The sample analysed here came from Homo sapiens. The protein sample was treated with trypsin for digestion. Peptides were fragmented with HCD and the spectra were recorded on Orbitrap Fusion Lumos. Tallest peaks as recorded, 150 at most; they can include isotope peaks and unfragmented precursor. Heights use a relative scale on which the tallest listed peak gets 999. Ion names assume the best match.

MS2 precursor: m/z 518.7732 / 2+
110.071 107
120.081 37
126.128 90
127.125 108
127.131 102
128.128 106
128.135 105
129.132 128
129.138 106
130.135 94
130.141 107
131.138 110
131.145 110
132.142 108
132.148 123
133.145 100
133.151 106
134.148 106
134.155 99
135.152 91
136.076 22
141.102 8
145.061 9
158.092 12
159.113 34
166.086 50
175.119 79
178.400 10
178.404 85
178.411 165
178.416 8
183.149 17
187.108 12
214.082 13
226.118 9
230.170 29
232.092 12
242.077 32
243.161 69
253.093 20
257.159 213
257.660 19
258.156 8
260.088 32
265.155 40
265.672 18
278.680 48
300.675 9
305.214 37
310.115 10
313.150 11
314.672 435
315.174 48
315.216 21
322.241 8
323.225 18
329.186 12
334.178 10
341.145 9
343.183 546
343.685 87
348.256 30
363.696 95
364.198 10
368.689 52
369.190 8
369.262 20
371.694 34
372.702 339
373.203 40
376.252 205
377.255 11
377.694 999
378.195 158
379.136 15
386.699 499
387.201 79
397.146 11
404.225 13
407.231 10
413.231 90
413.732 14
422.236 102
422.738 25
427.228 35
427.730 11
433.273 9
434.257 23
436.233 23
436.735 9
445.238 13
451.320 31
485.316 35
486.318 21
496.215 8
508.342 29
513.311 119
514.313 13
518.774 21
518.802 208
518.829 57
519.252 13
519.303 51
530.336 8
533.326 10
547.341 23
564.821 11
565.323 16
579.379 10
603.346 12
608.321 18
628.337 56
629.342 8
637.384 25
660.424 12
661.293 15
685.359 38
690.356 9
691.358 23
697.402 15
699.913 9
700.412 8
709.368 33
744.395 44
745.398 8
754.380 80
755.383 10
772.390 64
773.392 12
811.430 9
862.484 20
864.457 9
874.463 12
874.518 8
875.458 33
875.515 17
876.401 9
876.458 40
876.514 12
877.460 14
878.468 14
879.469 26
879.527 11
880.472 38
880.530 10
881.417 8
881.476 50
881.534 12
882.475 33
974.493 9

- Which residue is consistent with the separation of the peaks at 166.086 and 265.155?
  They sit 99.069 apart, and that matches valine (V) (residue mass 99.068).

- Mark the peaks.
  377.694 (b5-H2O++) | 343.183 (b4++) | 386.699 (b5++) | 376.252 (b1) | 378.195 (b5-H2O++ isotope) | 129.132 (reporter) | 132.148 (reporter) | 513.311 (b2) | 131.145 (reporter) | 131.138 (reporter) | 132.142 (reporter) | 127.125 (reporter) | 130.141 (reporter) | 110.071 (imm H) | 129.138 (reporter) | 133.151 (reporter) | 134.148 (reporter) | 128.128 (reporter) | 128.135 (reporter) | 127.131 (reporter) | 133.145 (reporter) | 134.155 (reporter) | 130.135 (reporter) | 135.152 (reporter) | 126.128 (reporter) | 343.685 (b4++ isotope) | 754.380 (b5-H2O) | 387.201 (b5++ isotope) | 772.390 (b5) | 628.337 (b3) | 166.086 (y1) | 744.395 (a5) | 265.155 (y2) | 685.359 (b4) | 120.081 (imm F) | 305.214 (tag ion) | 427.228 (b6-H2O++) | 485.316 (a2) | 159.113 (SV-CO internal) | 242.077 (DGS-H2O internal) | 260.088 (DGS internal) | 348.256 (a1) | 436.233 (b6++) | 486.318 (a2 isotope) | 518.774 (precursor++) | 253.093 (HD internal) | 661.293 (y6) | 514.313 (b2 isotope) | 187.108 (SV internal) | 773.392 (b5 isotope) | 427.730 (b6-H2O++ isotope) | 377.255 (b1 isotope) | 397.146 (HDGS internal) | 334.178 (y3-H2O) | 310.115 (HDG internal) | 755.383 (b5-H2O isotope) | 145.061 (GS internal) | 436.735 (b6++ isotope) | 629.342 (b3 isotope) | 745.398 (a5 isotope)

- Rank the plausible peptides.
  (tmtpro)-AHDGSVF
How sure: 0.95
Lower-ranked matches: none

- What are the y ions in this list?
  y1, y2 and y6.